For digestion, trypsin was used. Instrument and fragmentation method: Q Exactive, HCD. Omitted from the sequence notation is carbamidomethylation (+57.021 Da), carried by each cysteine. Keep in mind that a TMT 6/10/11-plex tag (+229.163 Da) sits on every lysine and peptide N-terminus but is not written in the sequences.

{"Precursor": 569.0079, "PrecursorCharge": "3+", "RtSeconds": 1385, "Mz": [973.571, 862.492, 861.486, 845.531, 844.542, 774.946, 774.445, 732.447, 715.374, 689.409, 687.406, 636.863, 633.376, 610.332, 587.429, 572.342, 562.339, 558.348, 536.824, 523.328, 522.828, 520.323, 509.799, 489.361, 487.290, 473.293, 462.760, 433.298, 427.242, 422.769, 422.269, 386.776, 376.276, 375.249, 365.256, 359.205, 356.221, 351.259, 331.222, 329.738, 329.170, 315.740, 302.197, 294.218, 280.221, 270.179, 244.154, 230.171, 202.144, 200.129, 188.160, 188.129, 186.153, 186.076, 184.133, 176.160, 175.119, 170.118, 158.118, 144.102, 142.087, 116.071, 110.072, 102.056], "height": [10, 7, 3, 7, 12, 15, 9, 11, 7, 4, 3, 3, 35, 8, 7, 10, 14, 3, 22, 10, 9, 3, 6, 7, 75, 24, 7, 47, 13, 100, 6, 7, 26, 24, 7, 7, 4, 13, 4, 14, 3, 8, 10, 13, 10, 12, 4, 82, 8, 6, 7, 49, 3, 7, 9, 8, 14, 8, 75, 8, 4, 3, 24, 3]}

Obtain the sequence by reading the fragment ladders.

Precursor m/z 569.0079 at 3+ works out to 1704.002 Da neutral mass.

y series from the C-terminal end, starting value H2O + H+ (19.018):
y1 376.276: +357.258 = K(+229.16)
y2 433.298: +57.022 = G
y3 562.339: +129.041 = E
y4 633.376: +71.037 = A
y5 732.447: +99.071 = V
y6 861.486: +129.039 = E
Whole peptide (MH+) minus the last y ion: 843.52 = an unresolved gap

Start at 1.007 (a proton) and follow the b series from the N-terminus:
b1 587.429: +586.422 = K(+229.16) with the terminal +229.16
b(n) 973.571: +386.142 = an unresolved gap

The complement of y 861.486 lies 257.10 from b 587.429: a gap that could be A + W, or C(+57.02) + P, or E + Q

So far the sequence reads K[gap 257.10]EVAEGK, with masses in place of the unread parts.

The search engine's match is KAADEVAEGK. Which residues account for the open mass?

257.10: AAD, 257.101 by calculation
Whole peptide: calculated 1704.003 Da, measured 1704.002.

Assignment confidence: high
What each peak is: E immonium = 102.056, cleaved tag = 230.171, b1^2 = 294.218, b2^2 = 329.738, b3^2 = 365.256, y1 = 376.276, b4^2 = 422.769, y2 = 433.298, b5^2 = 487.290, b6^2 = 536.824, y3 = 562.339, b7^2 = 572.342, b1 = 587.429, y4 = 633.376, b8^2 = 636.863, y5 = 732.447, y6 = 861.486, b5 = 973.571